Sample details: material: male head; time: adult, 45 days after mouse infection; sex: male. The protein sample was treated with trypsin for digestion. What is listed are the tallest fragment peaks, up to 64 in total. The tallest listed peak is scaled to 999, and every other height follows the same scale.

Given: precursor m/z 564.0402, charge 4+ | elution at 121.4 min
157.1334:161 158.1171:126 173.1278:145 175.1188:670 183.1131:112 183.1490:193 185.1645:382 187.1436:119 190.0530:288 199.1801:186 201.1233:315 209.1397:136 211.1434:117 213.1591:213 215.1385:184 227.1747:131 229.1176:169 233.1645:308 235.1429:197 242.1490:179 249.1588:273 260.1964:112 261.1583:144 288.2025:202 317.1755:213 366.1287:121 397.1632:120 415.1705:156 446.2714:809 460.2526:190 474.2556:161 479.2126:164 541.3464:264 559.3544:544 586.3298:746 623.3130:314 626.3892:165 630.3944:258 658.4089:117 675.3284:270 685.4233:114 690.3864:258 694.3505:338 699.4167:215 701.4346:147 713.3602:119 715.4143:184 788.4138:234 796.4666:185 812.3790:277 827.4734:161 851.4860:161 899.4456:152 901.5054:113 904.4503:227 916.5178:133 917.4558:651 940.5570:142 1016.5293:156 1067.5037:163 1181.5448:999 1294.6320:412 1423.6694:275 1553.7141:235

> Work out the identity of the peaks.
1181.5448 b10 | 446.2714 y4 | 175.1188 y1 | 559.3544 y5 | 1294.6320 b11 | 812.3790 b6 | 1423.6694 b12 | 675.3284 b5 | 541.3464 y5-H2O | 630.3944 y6 | 904.4503 b16++ | 288.2025 y2 | 242.1490 ALG internal | 1067.5037 b9 | 415.1705 b3 | 701.4346 y7 | 397.1632 b3-H2O

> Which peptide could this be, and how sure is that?
- NYHFIHPSANLEEAALGTIR, probability 0.99

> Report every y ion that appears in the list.
y1, y2, y4, y5, y6 and y7.

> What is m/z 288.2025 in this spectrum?
That's y2 at m/z 288.2025, in other words the last 2 residues (IR), charge 1+.

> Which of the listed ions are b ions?
b3, b5, b6, b9, b10, b11, b12 and b16.

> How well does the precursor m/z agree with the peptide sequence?
The mass error is -0.9 ppm, as the calculated m/z is 564.0407.